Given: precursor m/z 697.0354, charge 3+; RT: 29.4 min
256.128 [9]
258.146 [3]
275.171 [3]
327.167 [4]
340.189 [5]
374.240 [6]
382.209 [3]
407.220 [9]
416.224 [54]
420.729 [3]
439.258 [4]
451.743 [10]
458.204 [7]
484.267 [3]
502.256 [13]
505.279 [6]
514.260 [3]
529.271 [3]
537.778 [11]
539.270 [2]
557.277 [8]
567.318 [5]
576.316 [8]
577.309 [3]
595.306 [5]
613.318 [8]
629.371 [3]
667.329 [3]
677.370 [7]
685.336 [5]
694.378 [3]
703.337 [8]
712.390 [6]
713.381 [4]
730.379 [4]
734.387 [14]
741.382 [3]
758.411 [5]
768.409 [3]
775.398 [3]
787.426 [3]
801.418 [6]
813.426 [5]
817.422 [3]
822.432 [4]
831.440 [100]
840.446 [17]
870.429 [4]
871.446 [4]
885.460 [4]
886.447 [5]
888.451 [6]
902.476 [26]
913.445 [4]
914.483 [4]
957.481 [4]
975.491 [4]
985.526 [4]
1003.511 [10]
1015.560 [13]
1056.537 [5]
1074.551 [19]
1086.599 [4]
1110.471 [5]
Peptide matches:
1) VSSPIEVQYAIAPGTAMVQK | near certain, 99%
Elemental formula: C93H153N23O29S
Theoretical neutral mass: 2088.0925 Da
Error: -3.9 ppm
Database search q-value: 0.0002
Protein: 2-oxoisovalerate dehydrogenase subunit alpha (MXAN_4564, Q1D3P1)
Protein positions: 131-150
Taxon: Myxococcus xanthus
Neutral mass: 2088.084 Da
Peptide ends: one end was not made by the enzyme
Annotation:
256.128 [9] b3-18
258.146 [3] y2-17
275.171 [3] y2
327.167 [4] int. APGT
340.189 [5] int. PIE
374.240 [6] y3
382.209 [3] unknown
407.220 [9] y8-18(2+)
416.224 [54] y8(2+)
420.729 [3] unknown
439.258 [4] int. PIEV
451.743 [10] y9(2+)
458.204 [7] int. PGTAM
484.267 [3] unknown
502.256 [13] unknown
505.279 [6] y4
514.260 [3] unknown
529.271 [3] unknown
537.778 [11] unknown
539.270 [2] unknown
557.277 [8] int. PGTAMV
567.318 [5] unknown
576.316 [8] y5
577.309 [3] unknown
595.306 [5] b6-18
613.318 [8] b6
629.371 [3] unknown
667.329 [3] unknown
677.370 [7] y6
685.336 [5] unknown
694.378 [3] b7-18
703.337 [8] unknown
712.390 [6] b7
713.381 [4] unknown
730.379 [4] y14-17(2+)
734.387 [14] y7
741.382 [3] unknown
758.411 [5] unknown
768.409 [3] unknown
775.398 [3] unknown
787.426 [3] unknown
801.418 [6] unknown
813.426 [5] y8-18
817.422 [3] unknown
822.432 [4] b8-18
831.440 [100] y8
840.446 [17] b8
870.429 [4] unknown
871.446 [4] unknown
885.460 [4] y9-17
886.447 [5] unknown
888.451 [6] unknown
902.476 [26] y9
913.445 [4] unknown
914.483 [4] unknown
957.481 [4] unknown
975.491 [4] unknown
985.526 [4] unknown
1003.511 [10] b9
1015.560 [13] y10
1056.537 [5] b10-18
1074.551 [19] b10
1086.599 [4] y11
1110.471 [5] unknown

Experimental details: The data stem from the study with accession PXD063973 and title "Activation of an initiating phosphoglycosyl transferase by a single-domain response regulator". Species: Myxococcus xanthus DK 1622. Protein cleavage by trypsin. Setup: Orbitrap Exploris 480, HCD.